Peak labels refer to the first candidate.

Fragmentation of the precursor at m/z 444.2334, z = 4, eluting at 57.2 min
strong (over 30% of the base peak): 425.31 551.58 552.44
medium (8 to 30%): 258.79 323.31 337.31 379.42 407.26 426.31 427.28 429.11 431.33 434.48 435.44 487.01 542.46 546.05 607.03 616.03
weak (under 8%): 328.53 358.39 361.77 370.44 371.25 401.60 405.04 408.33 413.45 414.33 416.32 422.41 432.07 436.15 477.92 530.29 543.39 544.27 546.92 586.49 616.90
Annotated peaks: 258.79 = y(4)++, 422.41 = y(7)++, 487.01 = y(8)++, 551.58 = y(9)++, 616.03 = y(10)++, 431.33 = b(3), 337.31 = b(5)++, 530.29 = b(8)++, 542.46 = y(9)-H2O++
Match: C[Propionamide]KQLEEEQQALQKK [70%]

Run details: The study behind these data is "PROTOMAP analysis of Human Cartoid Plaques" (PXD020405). The biological source of the sample is Homo sapiens. The study compares the proteome of ruptured (ulcerated) regions of human carotid atherosclerotic plaques with stable plaque tissue from the same specimens, using the PROTOMAP approach. Experimental condition: material: carotid atherosclerotic plaque tissue; clinical group: carotid atherosclerosis; method: SDS-PAGE in-gel tryptic digest, label-free LC-MS/MS; fraction: gel band 14. Peptides were produced with trypsin as the protease. Precursor fragmentation: CID. Fragment tolerance: 0.5 m/z.